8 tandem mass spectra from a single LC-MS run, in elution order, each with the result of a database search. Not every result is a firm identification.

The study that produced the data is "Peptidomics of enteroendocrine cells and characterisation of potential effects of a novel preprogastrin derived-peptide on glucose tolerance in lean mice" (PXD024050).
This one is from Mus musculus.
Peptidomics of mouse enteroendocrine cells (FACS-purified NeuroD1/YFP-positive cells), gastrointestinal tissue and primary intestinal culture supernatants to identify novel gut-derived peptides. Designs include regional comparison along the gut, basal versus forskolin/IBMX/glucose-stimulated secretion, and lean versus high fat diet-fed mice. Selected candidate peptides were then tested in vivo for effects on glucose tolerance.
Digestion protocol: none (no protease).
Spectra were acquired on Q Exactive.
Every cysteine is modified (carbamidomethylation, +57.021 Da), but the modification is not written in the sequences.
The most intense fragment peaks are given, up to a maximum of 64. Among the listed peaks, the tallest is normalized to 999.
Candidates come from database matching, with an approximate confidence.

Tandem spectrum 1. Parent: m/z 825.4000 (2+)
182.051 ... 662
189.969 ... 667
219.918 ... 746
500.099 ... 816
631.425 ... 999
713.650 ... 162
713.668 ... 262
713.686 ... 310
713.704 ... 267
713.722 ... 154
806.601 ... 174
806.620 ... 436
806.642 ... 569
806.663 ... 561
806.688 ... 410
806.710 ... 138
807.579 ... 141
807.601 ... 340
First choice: KYLLLGNAEDSPDQS
Chance of being right: 60%
Alternatives: something unlisted - 40%
Peaks accounted for:
631.425: b5

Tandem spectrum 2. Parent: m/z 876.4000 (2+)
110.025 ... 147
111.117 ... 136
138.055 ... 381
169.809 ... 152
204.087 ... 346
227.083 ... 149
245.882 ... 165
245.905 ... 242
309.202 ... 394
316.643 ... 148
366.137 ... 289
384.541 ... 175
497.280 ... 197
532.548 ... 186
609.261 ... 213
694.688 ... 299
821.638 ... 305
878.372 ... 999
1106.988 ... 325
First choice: FCLDSAPSHKLSDSST
Chance of being right: 60%
Alternatives: something unlisted - 40%
Peaks accounted for:
609.261: y6
878.372: b8

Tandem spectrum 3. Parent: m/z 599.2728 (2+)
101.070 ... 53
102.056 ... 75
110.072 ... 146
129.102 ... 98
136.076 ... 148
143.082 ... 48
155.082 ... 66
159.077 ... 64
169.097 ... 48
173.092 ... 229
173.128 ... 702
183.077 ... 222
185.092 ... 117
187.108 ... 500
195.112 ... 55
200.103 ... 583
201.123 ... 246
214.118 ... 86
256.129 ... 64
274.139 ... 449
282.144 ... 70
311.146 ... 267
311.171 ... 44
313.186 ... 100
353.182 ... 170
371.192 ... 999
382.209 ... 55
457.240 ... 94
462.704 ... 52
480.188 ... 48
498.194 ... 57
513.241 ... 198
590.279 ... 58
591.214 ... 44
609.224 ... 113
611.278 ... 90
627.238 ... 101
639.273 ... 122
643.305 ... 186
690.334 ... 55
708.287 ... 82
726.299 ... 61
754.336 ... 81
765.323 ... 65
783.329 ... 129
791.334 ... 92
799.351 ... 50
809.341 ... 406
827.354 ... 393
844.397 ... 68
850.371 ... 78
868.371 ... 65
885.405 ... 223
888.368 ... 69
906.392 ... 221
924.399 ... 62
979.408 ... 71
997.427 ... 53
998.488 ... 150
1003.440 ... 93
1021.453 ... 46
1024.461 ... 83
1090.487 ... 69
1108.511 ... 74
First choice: SLEGDHSTPPSA
Chance of being right: 99%
Explained intensity: 54%; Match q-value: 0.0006; Protein's organism: Mus musculus
Peaks accounted for:
274.139: y3 +PSA
371.192: y4 +P
868.371: y9
997.427: y10 +E
201.123: b2 +SL
639.273: b6
726.299: b7 +S
827.354: b8 +T
924.399: b9 +P
462.704: b9++
1021.453: b10 +P
1108.511: b11 +S
159.077: y2-H2O
256.129: y3-H2O
353.182: y4-H2O
850.371: y9-H2O
979.408: y10-H2O
708.287: b7-H2O
809.341: b8-H2O
906.392: b9-H2O
1003.440: b10-H2O
1090.487: b11-H2O
173.128: a2
611.278: a6
590.279: p-H2O++
185.092: int PS
195.112: int PP
282.144: int PPS
102.056: E immonium
110.072: H immonium

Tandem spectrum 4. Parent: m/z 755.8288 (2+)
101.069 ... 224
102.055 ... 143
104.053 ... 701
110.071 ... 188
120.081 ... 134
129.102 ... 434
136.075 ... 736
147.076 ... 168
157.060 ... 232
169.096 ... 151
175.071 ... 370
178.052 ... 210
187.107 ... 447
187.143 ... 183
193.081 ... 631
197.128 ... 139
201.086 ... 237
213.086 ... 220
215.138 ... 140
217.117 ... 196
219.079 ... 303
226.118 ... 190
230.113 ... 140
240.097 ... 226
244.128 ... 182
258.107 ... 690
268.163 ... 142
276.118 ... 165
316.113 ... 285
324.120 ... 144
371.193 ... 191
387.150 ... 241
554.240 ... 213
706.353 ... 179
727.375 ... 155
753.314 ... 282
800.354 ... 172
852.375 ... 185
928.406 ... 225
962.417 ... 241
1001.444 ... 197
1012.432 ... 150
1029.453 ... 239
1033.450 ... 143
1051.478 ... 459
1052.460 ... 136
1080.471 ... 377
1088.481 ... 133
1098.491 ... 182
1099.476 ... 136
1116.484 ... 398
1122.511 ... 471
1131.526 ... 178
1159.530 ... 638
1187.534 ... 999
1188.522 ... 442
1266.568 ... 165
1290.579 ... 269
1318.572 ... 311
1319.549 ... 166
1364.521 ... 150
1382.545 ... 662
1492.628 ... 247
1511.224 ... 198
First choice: [+42.0106]-TSYSYRQTSAMSS
Chance of being right: 99%
Explained intensity: 38%; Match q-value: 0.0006; Protein's organism: Mus musculus
Peaks accounted for:
193.081: y2 +SS
324.120: y3 +M
800.354: b6
928.406: b7 +Q
1029.453: b8 +T
1116.484: b9 +S
1187.534: b10 +A
1318.572: b11 +M
175.071: y2-H2O
213.086: b2-H2O
1012.432: b8-NH3
1098.491: b9-H2O
1099.476: b9-NH3
1159.530: a10
1290.579: a11
101.069: Q immonium
104.053: M immonium
136.075: Y immonium

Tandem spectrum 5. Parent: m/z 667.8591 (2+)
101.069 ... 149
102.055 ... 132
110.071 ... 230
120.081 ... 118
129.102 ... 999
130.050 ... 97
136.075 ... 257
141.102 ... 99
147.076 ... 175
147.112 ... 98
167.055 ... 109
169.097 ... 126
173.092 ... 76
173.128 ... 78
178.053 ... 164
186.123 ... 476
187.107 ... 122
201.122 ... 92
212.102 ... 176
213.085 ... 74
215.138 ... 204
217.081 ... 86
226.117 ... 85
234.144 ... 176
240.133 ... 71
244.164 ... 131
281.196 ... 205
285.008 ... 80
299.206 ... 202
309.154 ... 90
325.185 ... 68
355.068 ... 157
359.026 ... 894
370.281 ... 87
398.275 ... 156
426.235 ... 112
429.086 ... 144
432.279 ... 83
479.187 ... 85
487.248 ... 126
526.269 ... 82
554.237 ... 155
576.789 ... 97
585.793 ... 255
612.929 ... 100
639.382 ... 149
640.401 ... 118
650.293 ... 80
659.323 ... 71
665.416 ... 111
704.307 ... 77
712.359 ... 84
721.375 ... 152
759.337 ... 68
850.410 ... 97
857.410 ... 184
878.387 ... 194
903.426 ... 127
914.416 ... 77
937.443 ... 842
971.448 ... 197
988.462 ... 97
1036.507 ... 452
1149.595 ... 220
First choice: GKLVSESSDVVSK
Chance of being right: 99%
Explained intensity: 40%; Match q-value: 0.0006; Protein's organism: Mus musculus
Peaks accounted for:
147.112: y1 +K
234.144: y2 +S
432.279: y4 +VV
721.375: y7 +SSD
850.410: y8 +E
937.443: y9 +S
1036.507: y10 +V
1149.595: y11 +L
186.123: b2 +GK
299.206: b3 +L
398.275: b4 +V
129.102: y1-H2O
169.097: b2-NH3
281.196: b3-H2O
370.281: a4
102.055: E immonium

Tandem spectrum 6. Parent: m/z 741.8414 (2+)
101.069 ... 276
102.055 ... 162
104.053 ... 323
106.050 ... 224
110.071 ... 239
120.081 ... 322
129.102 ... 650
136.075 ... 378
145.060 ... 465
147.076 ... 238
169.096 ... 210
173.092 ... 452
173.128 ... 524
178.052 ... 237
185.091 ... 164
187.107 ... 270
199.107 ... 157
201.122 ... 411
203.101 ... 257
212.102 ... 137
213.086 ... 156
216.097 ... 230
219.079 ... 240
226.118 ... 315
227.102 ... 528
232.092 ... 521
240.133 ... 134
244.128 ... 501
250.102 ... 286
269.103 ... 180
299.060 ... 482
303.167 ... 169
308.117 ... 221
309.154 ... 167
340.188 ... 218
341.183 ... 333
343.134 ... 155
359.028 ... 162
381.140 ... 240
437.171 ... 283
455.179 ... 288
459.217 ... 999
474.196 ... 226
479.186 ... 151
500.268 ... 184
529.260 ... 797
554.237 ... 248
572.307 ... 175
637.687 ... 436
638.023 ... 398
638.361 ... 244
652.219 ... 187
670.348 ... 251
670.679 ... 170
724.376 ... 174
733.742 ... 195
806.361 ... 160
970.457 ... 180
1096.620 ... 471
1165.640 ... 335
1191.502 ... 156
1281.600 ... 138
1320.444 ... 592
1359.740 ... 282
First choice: SLSSSSQGPALSMSGS
Chance of being right: 90%
Explained intensity: 18%; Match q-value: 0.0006; Protein's organism: Mus musculus
Peaks accounted for:
106.050: y1 +S
250.102: y3 +SG
381.140: y4 +M
806.361: y9
201.122: b2 +SL
145.060: y2-H2O
232.092: y3-H2O
173.128: a2
101.069: Q immonium
104.053: M immonium

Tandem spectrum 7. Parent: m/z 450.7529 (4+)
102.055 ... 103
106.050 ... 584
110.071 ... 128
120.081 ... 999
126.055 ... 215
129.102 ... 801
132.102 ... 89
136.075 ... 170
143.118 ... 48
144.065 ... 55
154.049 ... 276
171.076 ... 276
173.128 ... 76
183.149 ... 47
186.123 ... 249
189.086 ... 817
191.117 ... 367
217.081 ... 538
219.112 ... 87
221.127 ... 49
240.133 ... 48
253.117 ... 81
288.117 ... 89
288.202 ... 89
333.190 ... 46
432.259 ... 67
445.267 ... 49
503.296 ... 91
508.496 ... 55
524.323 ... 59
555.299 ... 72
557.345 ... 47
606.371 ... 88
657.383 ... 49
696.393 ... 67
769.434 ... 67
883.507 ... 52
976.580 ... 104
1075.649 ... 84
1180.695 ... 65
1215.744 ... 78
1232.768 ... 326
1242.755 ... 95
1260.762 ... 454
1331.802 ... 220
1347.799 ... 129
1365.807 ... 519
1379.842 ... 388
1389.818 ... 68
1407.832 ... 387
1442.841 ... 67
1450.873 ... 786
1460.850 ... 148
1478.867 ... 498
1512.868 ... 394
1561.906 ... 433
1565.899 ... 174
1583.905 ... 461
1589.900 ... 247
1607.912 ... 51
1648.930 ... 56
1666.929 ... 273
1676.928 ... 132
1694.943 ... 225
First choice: SEAFGKVKEKLKTTFS
Chance of being right: 90%
Explained intensity: 39%; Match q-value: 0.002; Protein's organism: Mus musculus
Peaks accounted for:
106.050: y1 +S
253.117: y2 +F
696.393: y6
1180.695: y10
1365.807: y12 +GK
1512.868: y13 +F
1583.905: y14 +A
217.081: b2 +SE
288.117: b3 +A
1694.943: b15
1347.799: y12-H2O
1565.899: y14-H2O
1676.928: b15-H2O
189.086: a2
333.190: int FGK
432.259: int FGKV
102.055: E immonium
120.081: F immonium

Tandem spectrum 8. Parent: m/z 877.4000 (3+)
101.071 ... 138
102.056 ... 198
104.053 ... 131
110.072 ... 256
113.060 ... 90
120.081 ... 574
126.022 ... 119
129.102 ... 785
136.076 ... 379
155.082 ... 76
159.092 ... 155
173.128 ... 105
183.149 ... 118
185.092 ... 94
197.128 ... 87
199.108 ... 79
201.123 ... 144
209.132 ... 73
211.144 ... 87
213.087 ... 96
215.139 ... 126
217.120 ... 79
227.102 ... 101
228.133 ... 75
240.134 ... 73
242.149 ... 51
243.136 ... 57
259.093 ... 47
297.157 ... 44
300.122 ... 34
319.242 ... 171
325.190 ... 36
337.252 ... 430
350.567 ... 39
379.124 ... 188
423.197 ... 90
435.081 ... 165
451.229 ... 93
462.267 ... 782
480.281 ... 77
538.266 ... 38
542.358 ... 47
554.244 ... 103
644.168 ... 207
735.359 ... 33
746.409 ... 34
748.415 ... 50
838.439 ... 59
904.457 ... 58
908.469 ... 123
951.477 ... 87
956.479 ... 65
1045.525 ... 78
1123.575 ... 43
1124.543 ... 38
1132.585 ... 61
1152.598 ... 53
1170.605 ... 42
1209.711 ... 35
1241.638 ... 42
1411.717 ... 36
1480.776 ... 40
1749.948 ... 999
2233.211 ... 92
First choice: unassigned